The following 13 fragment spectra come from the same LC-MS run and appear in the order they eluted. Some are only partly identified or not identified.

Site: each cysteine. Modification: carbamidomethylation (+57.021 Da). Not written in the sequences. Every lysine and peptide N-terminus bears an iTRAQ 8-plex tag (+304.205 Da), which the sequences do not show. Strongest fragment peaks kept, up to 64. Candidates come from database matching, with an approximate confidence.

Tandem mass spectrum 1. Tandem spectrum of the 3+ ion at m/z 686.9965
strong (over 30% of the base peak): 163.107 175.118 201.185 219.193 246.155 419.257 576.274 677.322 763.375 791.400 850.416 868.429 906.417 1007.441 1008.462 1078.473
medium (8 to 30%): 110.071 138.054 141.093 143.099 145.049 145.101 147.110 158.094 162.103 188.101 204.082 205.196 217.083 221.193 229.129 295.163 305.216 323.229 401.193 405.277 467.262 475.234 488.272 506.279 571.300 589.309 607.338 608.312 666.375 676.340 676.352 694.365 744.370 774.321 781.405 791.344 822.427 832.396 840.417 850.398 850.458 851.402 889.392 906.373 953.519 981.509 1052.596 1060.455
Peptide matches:
#1 NSTSSSLATDNTTNDAR	0.99
Theoretical neutral mass: 2057.9768 Da
Share of listed intensity explained: 46%
Matched peaks: 158.094 -> y1-NH3 | 175.118 -> y1 | 217.083 -> TD internal | 229.129 -> y2-NH3 | 246.155 -> y2 | 419.257 -> b1 | 475.234 -> y4 | 488.272 -> b2-H2O | 506.279 -> b2 | 576.274 -> y5 | 607.338 -> b3 | 666.375 -> a4 | 676.352 -> b4-H2O | 677.322 -> y6 | 694.365 -> b4 | 763.375 -> b5-H2O | 781.405 -> b5 | 850.416 -> b6-H2O | 851.402 -> b6-NH3 | 868.429 -> b6 | 953.519 -> a7 | 981.509 -> b7 | 1007.441 -> y9 | 1060.455 -> y10-H2O | 1078.473 -> y10

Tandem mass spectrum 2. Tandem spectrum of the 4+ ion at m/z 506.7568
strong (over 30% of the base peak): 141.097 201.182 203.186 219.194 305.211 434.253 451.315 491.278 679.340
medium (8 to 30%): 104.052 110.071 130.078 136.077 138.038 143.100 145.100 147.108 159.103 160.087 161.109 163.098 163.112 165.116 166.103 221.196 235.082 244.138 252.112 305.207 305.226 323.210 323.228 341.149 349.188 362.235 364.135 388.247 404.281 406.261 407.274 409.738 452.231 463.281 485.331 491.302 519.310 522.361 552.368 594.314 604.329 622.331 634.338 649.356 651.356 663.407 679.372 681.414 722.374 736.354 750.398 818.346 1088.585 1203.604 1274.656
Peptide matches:
#1 EGMGAAN[Deamidated]GVNHETK	0.80
#2 EGMGAANGVN[Deamidated]HETK	0.10
#3 EGMGAANGVNHETK with an M+1 precursor	0.05
Matched peaks (first sequence): 104.052 -> Imm-M | 110.071 -> Imm-H | 305.211 -> cleaved tag | 406.261 -> a1 | 409.738 -> y4++ | 434.253 -> b1 | 451.315 -> y1 | 463.281 -> a2 | 491.278 -> b2 | 552.368 -> y2 | 594.314 -> a3 | 663.407 -> y3-H2O | 679.340 -> b4 | 681.414 -> y3 | 1088.585 -> y7 | 1203.604 -> y8 | 1274.656 -> y9

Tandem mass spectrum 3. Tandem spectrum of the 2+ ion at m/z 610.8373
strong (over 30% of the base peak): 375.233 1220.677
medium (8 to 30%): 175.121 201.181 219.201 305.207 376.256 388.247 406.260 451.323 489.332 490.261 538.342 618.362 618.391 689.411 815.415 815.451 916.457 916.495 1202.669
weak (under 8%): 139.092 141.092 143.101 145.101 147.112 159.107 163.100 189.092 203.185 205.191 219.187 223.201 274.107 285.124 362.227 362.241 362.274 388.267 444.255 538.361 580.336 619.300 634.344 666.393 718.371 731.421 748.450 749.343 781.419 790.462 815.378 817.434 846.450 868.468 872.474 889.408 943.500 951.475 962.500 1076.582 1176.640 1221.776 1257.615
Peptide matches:
#1 TPVEN[Deamidated]SLR	0.99
Theoretical neutral mass: 1219.6715 Da
Share of listed intensity explained: 40%
Matched peaks: 175.121 -> y1 | 375.233 -> y3 | 406.260 -> b1 | 490.261 -> y4 | 619.300 -> y5 | 718.371 -> y6 | 731.421 -> b4 | 815.415 -> y7 | 846.450 -> b5 | 916.457 -> b6-NH3 | 1220.677 -> precursor

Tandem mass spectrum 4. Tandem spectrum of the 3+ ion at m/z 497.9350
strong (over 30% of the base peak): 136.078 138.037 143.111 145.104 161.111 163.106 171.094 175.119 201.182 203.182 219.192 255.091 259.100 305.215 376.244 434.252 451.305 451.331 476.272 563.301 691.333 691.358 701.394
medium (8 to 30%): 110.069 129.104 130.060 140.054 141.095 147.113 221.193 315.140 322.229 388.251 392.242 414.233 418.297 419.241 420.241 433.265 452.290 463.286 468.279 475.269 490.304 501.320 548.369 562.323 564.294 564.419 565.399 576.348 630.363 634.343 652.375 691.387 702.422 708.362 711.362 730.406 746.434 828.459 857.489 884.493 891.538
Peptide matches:
#1 EEAGVAENVIR with an M+1 precursor	0.99
Theoretical neutral mass: 1489.8043 Da
Share of listed intensity explained: 23%
Matched peaks: 175.119 -> y1 | 305.215 -> cleaved tag | 420.241 -> y8-H2O++ | 434.252 -> b1 | 501.320 -> y4 | 563.301 -> b2 | 630.363 -> y5 | 634.343 -> b3 | 691.358 -> b4 | 701.394 -> y6 | 857.489 -> y8

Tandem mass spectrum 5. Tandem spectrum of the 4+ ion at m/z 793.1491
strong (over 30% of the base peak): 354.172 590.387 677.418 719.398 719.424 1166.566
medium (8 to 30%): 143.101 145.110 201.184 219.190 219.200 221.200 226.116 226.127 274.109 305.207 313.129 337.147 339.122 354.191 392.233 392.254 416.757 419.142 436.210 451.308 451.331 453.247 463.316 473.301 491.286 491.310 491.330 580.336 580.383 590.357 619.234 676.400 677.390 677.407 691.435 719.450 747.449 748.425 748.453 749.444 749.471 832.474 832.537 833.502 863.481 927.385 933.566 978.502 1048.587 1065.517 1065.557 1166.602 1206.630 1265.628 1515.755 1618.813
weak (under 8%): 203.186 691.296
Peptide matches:
#1 SVVELTN[Deamidated]GTSEEPQQVTSDDAPEK	0.90
Theoretical neutral mass: 3168.5771 Da
Share of listed intensity explained: 42%
From protein: RRM domain-containing protein (Ahy_A01g001734, A0A445EPN4)
Matched peaks: 419.142 -> TSDD internal | 453.247 -> PQQV internal | 463.316 -> a2 | 473.301 -> b2-H2O | 491.310 -> b2 | 590.387 -> b3 | 677.418 -> y3 | 691.435 -> a4 | 719.424 -> b4 | 748.453 -> y4 | 863.481 -> y5 | 933.566 -> b6 | 978.502 -> y6 | 1048.587 -> b7 | 1065.517 -> y7 | 1166.602 -> y8 | 1206.630 -> b9 | 1265.628 -> y9 | 1618.813 -> y12

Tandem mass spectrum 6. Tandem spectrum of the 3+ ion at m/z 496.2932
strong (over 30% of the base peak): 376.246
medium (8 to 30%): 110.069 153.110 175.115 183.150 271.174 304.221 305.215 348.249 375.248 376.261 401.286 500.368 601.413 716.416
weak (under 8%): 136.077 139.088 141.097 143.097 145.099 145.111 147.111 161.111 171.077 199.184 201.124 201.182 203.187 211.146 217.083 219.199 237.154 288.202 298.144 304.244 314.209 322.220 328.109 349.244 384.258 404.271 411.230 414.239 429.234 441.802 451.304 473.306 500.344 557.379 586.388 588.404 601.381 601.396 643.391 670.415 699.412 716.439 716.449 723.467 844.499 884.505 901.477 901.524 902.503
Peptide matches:
#1 APLGQN[Deamidated]TVLLR	0.50
#2 APLGQN[Deamidated]TVILR	0.50
Mass alone cannot separate the I and L versions.
Matched peaks (first sequence): 175.115 -> y1 | 271.174 -> y2-NH3 | 288.202 -> y2 | 305.215 -> cleaved tag | 314.209 -> TVL internal | 348.249 -> a1 | 376.246 -> b1 | 384.258 -> y3-NH3 | 401.286 -> y3 | 414.239 -> y7-NH3++ | 429.234 -> N[Deamidated]TVL internal | 473.306 -> b2 | 586.388 -> b3 | 601.396 -> y5 | 699.412 -> y6-NH3 | 716.439 -> y6 | 844.499 -> y7 | 901.524 -> y8

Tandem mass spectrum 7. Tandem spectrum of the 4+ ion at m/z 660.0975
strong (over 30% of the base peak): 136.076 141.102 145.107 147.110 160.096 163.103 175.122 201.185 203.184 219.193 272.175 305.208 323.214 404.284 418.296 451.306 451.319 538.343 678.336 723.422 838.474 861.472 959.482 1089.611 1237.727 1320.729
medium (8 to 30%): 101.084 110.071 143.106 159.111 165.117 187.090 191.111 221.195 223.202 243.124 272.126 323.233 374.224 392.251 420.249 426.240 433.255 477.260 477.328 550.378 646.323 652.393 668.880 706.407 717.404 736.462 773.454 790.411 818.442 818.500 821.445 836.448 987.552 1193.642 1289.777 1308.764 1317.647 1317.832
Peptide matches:
#1 LDQEAEQNVIN[Deamidated]GVADGEVK	0.50
#2 LDQEAEQNVINGVADGEVK with an M+1 precursor	0.05
#3 LDQEAEQN[Deamidated]VINGVADGEVK	0.05
The 1 Da shift has two readings: isotope or deamidation.
Matched peaks (first sequence): 418.296 -> b1 | 426.240 -> y5++ | 451.319 -> y1 | 550.378 -> y2 | 736.462 -> y4 | 790.411 -> b4 | 861.472 -> b5 | 1193.642 -> y9

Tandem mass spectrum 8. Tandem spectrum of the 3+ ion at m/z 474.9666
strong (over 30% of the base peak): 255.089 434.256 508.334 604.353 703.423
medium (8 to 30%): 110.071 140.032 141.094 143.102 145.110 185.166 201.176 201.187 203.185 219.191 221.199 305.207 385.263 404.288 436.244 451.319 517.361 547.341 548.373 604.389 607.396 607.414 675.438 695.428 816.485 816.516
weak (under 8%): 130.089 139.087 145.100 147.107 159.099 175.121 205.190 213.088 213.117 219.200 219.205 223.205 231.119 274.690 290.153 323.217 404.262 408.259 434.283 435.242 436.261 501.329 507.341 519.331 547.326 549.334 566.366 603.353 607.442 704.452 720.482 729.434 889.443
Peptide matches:
#1 VIDALGPK with an M+2 precursor	0.85
Theoretical neutral mass: 1419.8911 Da
Share of listed intensity explained: 8%
From protein: glyoxylate reductase (NADP(+)) (Ahy_A07g037332, A0A445CIE8)
Matched peaks: 274.690 -> y2++ | 451.319 -> y1 | 517.361 -> b2 | 548.373 -> y2 | 816.516 -> b5

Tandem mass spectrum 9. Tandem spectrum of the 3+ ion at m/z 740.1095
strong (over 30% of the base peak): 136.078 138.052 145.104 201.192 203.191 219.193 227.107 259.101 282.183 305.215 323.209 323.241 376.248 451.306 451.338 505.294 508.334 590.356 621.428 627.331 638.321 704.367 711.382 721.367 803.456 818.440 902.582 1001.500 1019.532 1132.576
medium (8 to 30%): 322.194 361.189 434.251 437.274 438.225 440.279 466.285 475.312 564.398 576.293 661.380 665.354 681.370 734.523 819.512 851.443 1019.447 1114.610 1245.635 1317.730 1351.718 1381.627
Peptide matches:
#1 AVNN[Deamidated]VN[Deamidated]TIIAPALIGK	0.50
#2 AVN[Deamidated]NVN[Deamidated]TIIAPALIGK	0.40
Too few site-determining ions to place the modification firmly.
Matched peaks (first sequence): 376.248 -> b1 | 475.312 -> b2 | 508.334 -> y2 | 621.428 -> y3 | 803.456 -> b5 | 902.582 -> y6 | 1019.532 -> b7 | 1114.610 -> b8-H2O

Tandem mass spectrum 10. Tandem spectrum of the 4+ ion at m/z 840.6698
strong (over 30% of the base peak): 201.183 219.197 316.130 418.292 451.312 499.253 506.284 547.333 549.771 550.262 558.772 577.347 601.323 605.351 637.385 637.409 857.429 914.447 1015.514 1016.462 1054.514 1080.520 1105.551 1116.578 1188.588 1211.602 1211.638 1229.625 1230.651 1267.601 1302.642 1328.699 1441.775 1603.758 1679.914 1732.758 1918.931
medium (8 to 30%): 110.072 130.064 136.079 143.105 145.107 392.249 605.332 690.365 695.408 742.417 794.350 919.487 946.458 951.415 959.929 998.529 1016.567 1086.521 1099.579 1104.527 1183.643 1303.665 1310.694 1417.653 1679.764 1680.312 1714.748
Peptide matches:
#1 SGGVHDGTTIVLWEWNN[Deamidated]GDNQHWK	0.55
#2 SGGVHDGTTIVLWEWN[Deamidated]NGDNQHWK	0.40
Too few site-determining ions to place the modification firmly.
Matched peaks (first sequence): 110.072 -> Imm-H | 392.249 -> b1 | 451.312 -> y1 | 499.253 -> b8-H2O++ | 506.284 -> b3 | 549.771 -> b9-H2O++ | 558.772 -> b9++ | 605.351 -> b4 | 637.409 -> y2 | 742.417 -> b5 | 857.429 -> b6 | 914.447 -> b7 | 951.415 -> y12-NH3++ | 959.929 -> y12++ | 1015.514 -> b8 | 1016.462 -> y13++ | 1016.567 -> y5 | 1086.521 -> b17++ | 1116.578 -> b9 | 1188.588 -> y7 | 1211.638 -> b10-H2O | 1229.625 -> b10 | 1310.694 -> b11-H2O | 1328.699 -> b11 | 1417.653 -> y9 | 1441.775 -> b12 | 1603.758 -> y10 | 1680.312 -> precursor++ | 1714.748 -> y11-H2O | 1732.758 -> y11

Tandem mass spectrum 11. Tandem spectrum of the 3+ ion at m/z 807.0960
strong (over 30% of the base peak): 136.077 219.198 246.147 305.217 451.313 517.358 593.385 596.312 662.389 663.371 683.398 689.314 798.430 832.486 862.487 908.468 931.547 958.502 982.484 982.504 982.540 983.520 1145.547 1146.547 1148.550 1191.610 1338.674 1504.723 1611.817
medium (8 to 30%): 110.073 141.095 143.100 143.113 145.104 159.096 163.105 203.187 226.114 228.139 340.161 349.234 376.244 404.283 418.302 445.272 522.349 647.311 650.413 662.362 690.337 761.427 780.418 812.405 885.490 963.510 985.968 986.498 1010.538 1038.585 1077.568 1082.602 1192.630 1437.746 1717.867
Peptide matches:
#1 LVEESTNNFVPSN[Deamidated]GALGPIR	0.55
Matched peaks: 418.302 -> b1 | 517.358 -> b2 | 862.487 -> b5 | 885.490 -> y9 | 982.540 -> y10 | 1077.568 -> b7 | 1191.610 -> b8 | 1338.674 -> b9 | 1437.746 -> b10

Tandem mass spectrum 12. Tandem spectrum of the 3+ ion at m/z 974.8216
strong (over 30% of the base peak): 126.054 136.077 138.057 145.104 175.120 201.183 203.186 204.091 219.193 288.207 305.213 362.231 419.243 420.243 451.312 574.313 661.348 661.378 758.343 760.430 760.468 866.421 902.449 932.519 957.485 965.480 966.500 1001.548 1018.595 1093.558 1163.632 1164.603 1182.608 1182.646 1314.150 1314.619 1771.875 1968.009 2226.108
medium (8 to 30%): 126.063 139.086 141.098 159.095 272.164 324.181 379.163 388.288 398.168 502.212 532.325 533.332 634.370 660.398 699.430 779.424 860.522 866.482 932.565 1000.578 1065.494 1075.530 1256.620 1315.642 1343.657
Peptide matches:
#1 NLQVTASYPDGQSYQVSYNVDLR with an M+1 precursor	0.45
#2 N[Deamidated]LQVTASYPDGQSYQVSYNVDLR	0.45
The 1 Da shift has two readings: isotope or deamidation.
Matched peaks (first sequence): 136.077 -> Imm-Y | 175.120 -> y1 | 288.207 -> y2 | 305.213 -> cleaved tag | 379.163 -> QSY internal | 398.168 -> PDGQ internal | 660.398 -> b3 | 860.522 -> b5 | 866.421 -> y7 | 1000.578 -> b7-H2O | 1001.548 -> b7-NH3 | 1018.595 -> b7 | 1093.558 -> y9 | 1163.632 -> b8-H2O | 1164.603 -> b8-NH3 | 1256.620 -> y10 | 1343.657 -> y11

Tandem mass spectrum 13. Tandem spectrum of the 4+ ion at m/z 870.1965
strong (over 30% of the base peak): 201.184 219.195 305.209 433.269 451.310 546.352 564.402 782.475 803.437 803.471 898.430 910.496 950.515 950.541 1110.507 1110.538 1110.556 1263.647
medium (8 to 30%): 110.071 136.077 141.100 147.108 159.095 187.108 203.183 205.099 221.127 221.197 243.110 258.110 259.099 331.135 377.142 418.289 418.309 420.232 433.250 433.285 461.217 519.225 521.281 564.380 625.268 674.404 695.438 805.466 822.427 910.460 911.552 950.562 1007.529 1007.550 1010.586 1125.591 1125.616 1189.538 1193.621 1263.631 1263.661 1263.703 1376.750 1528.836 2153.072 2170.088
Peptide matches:
#1 LYEEAWKDPLNDSVVPDGFQEYVR	0.75
Matched peaks: 136.077 -> Imm-Y | 305.209 -> cleaved tag | 418.289 -> b1 | 822.427 -> b8++ | 898.430 -> y7 | 910.460 -> b5 | 1110.507 -> y9 | 1528.836 -> b7 | 2153.072 -> b13-NH3 | 2170.088 -> b13

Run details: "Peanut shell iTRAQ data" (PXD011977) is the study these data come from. The sample derives from Arachis hypogaea. Conditions of this sample: run type: fraction series; material: shell; extract: high-pH reversed-phase peptide fraction; itraq channels: mixed treatment conditions. Proteins were subjected to digestion with trypsin. The mass spectrometer used for acquisition was TripleTOF 5600.